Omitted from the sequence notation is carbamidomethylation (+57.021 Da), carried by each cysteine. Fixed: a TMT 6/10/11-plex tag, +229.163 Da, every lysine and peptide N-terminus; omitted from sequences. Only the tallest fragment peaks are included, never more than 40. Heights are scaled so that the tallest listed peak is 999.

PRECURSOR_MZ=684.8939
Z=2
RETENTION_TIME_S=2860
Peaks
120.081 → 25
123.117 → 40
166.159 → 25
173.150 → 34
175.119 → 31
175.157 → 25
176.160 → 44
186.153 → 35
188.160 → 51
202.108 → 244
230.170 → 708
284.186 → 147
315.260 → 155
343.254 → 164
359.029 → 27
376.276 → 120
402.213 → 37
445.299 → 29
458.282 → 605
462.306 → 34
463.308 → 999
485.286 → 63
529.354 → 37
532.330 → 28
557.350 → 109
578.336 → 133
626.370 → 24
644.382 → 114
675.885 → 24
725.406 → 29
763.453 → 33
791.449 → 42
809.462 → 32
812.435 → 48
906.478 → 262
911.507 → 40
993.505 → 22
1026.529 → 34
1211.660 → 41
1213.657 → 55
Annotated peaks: 376.276 -> y_1, 463.308 -> y_2, 578.336 -> y_3, 725.406 -> y_4, 812.435 -> y_5, 911.507 -> y_6, 1026.529 -> y_7, 343.254 -> b_1, 458.282 -> b_2, 557.350 -> b_3, 644.382 -> b_4, 791.449 -> b_5, 906.478 -> b_6, 993.505 -> b_7, 445.299 -> y_2-H2O, 626.370 -> b_4-H2O, 315.260 -> a_1, 529.354 -> a_3, 763.453 -> a_5, 675.885 -> prec-H2O++, 120.081 -> immonium F, 230.170 -> intact tag
Sequence: IDVSFN(+0.98)SK (confidence 99%)
Modified residues: deamidation on N6
Elemental formula: C56[13C]8H103N11[15N]2O19
Monoisotopic mass: 1367.7702 Da
Explained intensity: 79%
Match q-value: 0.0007
Observed mass: 1367.773 Da
Order not fixed by the main ion series: none

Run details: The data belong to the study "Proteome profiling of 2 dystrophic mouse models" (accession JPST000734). The sample comes from Mus musculus. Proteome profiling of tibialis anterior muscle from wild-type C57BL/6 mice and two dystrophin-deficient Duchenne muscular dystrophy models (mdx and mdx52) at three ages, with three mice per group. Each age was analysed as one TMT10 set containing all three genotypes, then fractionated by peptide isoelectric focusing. Conditions of this sample: strain: C57BL/6 background; material: tibialis anterior muscle; health: mixed: healthy and Duchenne muscular dystrophy models; multiplexed genotypes: wild type, mdx, mdx52 (3 mice each); fraction: IEF fraction 11. The proteins were cleaved with trypsin. Fragmentation: HCD; instrument: Q Exactive.